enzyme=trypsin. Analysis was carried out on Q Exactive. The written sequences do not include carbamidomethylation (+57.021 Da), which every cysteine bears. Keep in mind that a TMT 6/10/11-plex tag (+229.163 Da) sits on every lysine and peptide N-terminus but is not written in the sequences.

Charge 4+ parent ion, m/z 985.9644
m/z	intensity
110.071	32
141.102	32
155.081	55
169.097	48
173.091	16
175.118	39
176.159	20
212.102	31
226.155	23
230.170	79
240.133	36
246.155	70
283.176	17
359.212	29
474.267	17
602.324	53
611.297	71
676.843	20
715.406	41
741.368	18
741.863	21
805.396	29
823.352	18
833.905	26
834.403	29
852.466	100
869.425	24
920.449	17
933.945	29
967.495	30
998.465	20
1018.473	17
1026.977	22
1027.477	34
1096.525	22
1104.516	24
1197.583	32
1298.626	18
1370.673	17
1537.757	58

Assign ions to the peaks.
y7	852.466
tag ion	230.170
b3	611.297
y2	246.155
y14	1537.757
int(GP)	155.081
y5	602.324
int(PA)	169.097
y6	715.406
y1	175.118
int(PAA)	240.133
b15-H3PO4++ isotope	1027.477
int(PA-CO)	141.102
immonium H	110.071
y10	1197.583
int(GPG)	212.102
y8	967.495
b10-H3PO4++	805.396
b11-H3PO4++ isotope	834.403
b1	359.212
b13-H3PO4++	933.945
b11-H3PO4++	833.905
b12-H3PO4++	869.425
b15-H3PO4++	1026.977
b9-H3PO4++ isotope	741.863
b14-H3PO4++	998.465
b8-H3PO4++	676.843
y11	1298.626
b9-H3PO4++	741.368
y4	474.267
int(AT)	173.091

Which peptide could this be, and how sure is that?
EHDKS[Phospho]GEEEQGAEEGPGVPAATTEDHIQVEAR (prob. 0.99)

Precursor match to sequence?
The theoretical m/z is 985.9614, which gives an error of +3.0 ppm.

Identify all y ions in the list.
y1, y2, y4, y5, y6, y7, y8, y10, y11 and y14.

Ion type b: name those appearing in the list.
b1 and b3.